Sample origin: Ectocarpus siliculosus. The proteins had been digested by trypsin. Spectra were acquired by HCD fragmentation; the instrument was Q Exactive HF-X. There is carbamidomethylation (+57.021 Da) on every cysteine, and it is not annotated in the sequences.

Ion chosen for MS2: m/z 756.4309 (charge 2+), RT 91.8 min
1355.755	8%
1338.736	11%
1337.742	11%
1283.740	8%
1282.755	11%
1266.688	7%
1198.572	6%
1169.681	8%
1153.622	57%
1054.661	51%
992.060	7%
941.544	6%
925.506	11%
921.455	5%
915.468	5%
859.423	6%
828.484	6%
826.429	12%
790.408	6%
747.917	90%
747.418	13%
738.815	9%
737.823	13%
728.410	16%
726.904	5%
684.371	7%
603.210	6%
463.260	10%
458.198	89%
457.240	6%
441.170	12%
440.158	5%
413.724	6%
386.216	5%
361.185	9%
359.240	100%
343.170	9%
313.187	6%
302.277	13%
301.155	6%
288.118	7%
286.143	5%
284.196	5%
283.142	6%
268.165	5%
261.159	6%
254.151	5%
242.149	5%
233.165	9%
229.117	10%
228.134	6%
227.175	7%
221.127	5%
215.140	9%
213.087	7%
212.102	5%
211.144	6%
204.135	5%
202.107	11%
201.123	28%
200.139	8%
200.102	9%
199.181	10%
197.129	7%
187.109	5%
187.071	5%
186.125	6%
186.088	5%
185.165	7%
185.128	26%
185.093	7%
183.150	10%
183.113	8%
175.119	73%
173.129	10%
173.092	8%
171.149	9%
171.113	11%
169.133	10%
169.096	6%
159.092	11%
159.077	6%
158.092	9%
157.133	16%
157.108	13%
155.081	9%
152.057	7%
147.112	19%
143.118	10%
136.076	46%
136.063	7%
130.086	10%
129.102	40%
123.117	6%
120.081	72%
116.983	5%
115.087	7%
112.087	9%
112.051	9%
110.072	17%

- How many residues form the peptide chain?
  It contains 14 residues.

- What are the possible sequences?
  RGEDLIAAVLDLAR, 0.99

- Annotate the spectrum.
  {"y3": 359.24, "precursor-17^2": 747.92, "b4": 458.20, "y1": 175.12, "b11": 1153.62, "y10": 1054.66, "internal DL-28": 201.12, "internal IA": 185.13, "internal IA-28": 157.13, "precursor-18^2": 747.42, "y1-18": 157.11, "b8": 826.43, "b4-17": 441.17, "b9": 925.51, "y13-17": 1338.74, "b13": 1337.74, "internal AV": 171.11, "internal LI-28": 199.18, "internal DL": 229.12, "b9^2": 463.26, "internal AV-28": 143.12, "immonium R-17": 112.09, "y1-17": 158.09, "b3": 343.17, "y13": 1355.76, "y11": 1169.68, "internal LI": 227.18, "b6": 684.37, "b12": 1266.69, "y4-17": 457.24, "internal GE-28": 159.08, "b8^2": 413.72, "y8": 828.48, "internal GE": 187.07, "internal AAV": 242.15, "internal AVL": 284.20}

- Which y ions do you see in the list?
  y1, y3, y8, y10, y11 and y13.

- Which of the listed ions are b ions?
  b3, b4, b6, b8, b9, b11, b12 and b13.